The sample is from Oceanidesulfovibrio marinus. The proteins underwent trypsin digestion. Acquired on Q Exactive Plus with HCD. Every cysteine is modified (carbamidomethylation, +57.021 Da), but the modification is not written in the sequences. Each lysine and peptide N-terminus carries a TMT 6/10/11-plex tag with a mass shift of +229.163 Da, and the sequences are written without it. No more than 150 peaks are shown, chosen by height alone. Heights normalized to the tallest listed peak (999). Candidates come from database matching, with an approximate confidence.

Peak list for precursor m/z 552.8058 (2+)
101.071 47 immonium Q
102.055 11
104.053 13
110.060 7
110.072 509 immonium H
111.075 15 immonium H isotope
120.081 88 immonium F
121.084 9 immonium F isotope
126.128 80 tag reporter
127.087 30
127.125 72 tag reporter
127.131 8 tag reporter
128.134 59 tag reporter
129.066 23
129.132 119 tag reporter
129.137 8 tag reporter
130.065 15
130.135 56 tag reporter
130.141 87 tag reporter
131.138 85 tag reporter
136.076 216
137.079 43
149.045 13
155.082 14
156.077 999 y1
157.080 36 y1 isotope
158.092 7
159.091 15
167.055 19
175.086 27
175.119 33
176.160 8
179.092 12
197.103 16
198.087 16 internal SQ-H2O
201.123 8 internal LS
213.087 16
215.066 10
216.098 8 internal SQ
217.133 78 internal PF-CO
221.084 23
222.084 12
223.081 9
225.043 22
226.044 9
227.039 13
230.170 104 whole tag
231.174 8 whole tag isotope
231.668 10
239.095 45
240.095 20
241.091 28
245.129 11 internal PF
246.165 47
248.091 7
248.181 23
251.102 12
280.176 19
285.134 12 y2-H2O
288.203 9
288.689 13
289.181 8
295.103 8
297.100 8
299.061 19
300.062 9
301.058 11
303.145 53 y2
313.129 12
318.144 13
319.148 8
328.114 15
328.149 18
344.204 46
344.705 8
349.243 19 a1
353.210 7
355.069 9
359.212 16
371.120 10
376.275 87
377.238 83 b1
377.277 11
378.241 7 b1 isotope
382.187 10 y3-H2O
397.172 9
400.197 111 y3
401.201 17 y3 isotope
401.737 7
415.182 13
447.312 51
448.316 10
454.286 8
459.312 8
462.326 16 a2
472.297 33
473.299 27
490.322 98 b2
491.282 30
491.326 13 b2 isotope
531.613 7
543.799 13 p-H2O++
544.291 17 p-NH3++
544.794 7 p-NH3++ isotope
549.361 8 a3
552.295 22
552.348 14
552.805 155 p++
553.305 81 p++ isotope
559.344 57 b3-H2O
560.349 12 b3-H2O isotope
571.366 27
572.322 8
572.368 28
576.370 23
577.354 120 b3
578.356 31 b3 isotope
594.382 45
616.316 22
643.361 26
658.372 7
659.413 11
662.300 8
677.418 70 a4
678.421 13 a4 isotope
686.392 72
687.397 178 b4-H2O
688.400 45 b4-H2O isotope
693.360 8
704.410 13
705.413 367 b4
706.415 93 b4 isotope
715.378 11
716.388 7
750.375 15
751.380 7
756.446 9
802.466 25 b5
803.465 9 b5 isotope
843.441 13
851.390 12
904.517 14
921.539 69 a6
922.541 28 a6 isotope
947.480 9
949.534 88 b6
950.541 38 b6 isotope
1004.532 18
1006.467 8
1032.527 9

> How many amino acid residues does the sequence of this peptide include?
The peptide has 7 residues.

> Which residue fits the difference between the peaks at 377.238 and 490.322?
Here the gap is 113.084, a match for leucine or isoleucine (L/I) with its residue mass of 113.084.

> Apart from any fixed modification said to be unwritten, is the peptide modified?
No reportable modification.

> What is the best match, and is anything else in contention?
FLSQPFH, 98%

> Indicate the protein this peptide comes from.
ATP synthase subunit beta (atpD, A0A6P1ZNR4), residues 407 to 413.

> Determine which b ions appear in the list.
b1, b2, b3, b4, b5 and b6.